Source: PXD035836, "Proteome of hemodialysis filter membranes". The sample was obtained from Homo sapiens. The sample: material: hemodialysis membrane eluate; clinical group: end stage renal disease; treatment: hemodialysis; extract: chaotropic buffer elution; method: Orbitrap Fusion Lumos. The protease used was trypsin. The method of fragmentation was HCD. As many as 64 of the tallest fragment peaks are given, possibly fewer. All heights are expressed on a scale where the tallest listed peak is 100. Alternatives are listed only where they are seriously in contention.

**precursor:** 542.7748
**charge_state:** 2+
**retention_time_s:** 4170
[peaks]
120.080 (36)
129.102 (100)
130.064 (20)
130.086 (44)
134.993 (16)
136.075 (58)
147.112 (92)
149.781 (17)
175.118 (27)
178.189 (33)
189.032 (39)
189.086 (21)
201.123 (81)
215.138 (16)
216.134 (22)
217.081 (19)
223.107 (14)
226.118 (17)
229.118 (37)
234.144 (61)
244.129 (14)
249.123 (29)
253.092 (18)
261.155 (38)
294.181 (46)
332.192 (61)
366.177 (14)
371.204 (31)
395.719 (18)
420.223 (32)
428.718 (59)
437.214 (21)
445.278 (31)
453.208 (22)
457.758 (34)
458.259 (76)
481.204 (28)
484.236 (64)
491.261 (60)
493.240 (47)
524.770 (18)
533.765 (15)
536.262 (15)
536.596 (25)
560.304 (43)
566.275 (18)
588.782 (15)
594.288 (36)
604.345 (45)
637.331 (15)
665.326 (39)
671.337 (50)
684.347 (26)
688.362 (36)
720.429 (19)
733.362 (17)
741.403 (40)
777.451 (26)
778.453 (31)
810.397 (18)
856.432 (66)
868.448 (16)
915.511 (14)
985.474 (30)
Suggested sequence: VEDHLAWSK
Probability correct: 0.99
Other candidates: none
Modified residues: none
Calculated mass: 1083.5349 Da
Explained intensity: 51%
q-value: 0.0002
Protein match: Peroxiredoxin-6 (PRDX6, P30041)
Residues: 76-84
Species: Homo sapiens
Precursor neutral mass: 1083.535 Da
Ion assignments: y1-18 (129.102), y1 (147.112), a2 (201.123), y7 (856.432), y8-18(2+) (484.236), y2 (234.144), y4 (491.261), y7(2+) (428.718), y8(2+) (493.240), y5 (604.345), y1-17 (130.086), y6 (741.403), b6 (665.326), b2 (229.118), b5 (594.288), y3 (420.223), y6(2+) (371.204), y8 (985.474), b4 (481.204), a4 (453.208), y2-18 (216.134), int DHLA (437.214), int DH (253.092), a6 (637.331), precursor-18(2+) (533.765), int DHL (366.177)